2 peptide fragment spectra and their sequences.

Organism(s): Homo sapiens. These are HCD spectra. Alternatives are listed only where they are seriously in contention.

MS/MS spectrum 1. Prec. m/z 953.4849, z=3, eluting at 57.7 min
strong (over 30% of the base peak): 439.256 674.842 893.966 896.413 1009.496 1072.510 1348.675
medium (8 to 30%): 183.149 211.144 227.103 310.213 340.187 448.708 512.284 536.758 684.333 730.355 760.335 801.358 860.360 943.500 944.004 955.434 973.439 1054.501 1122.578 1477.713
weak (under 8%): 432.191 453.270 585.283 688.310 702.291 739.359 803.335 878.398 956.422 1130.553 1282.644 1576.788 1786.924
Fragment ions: 512.284 = y4, 684.333 = y6, 896.413 = y8, 448.708 = y8++, 1009.496 = y9, 1122.578 = y10, 1348.675 = y12, 674.842 = y12++, 1477.713 = y13, 739.359 = y13++, 1576.788 = y14, 1786.924 = y16, 893.966 = y16++, 943.500 = y17++, 432.191 = b4, 688.310 = b6, 803.335 = b7, 860.360 = b8, 973.439 = b9, 1072.510 = b10, 1282.644 = b12, 878.398 = y8-H2O, 730.355 = y13-H2O++, 955.434 = b9-H2O, 956.422 = b9-NH3, 1054.501 = b10-H2O, 183.149 = internal-PI-CO, 211.144 = internal-PI, 227.103 = internal-EP, 310.213 = internal-IVP, 340.187 = internal-PEI, 439.256 = internal-PIVE, 453.270 = internal-PEIL, 944.004 = y17++ 13C
Proposed peptide: ASIC(cam)QQN(deam)GIVPIVEPEILPDGDHDLK
Confidence: 0.95
Other contenders: n/a

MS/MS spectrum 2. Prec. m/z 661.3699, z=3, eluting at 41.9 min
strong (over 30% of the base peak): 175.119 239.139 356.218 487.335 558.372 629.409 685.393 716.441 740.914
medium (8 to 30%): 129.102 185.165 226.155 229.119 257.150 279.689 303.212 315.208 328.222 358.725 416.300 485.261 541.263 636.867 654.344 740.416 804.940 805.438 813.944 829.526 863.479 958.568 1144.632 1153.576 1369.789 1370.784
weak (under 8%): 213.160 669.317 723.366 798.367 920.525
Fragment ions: 175.119 = y1, 303.212 = y2, 416.300 = y3, 487.335 = y4, 558.372 = y5, 279.689 = y5++, 629.409 = y6, 315.208 = y6++, 716.441 = y7, 358.725 = y7++, 829.526 = y8, 958.568 = y9, 1144.632 = y11, 636.867 = y12++, 1369.789 = y13, 685.393 = y13++, 813.944 = y15++, 863.479 = y16++, 257.150 = b2, 356.218 = b3, 485.261 = b4, 1153.576 = b10, 740.416 = y14-H2O++, 740.914 = y14-NH3++, 804.940 = y15-H2O++, 805.438 = y15-NH3++, 239.139 = b2-H2O, 328.222 = a3, 185.165 = internal-LV-CO, 213.160 = internal-LV, 226.155 = internal-PK, 229.119 = internal-VE, 541.263 = internal-PKGEE, 654.344 = internal-PKGEEL, 1370.784 = y13 13C
Proposed peptide: (ac)-TLVEQPKGEELSAAAIKR
Confidence: 0.99
Other contenders: n/a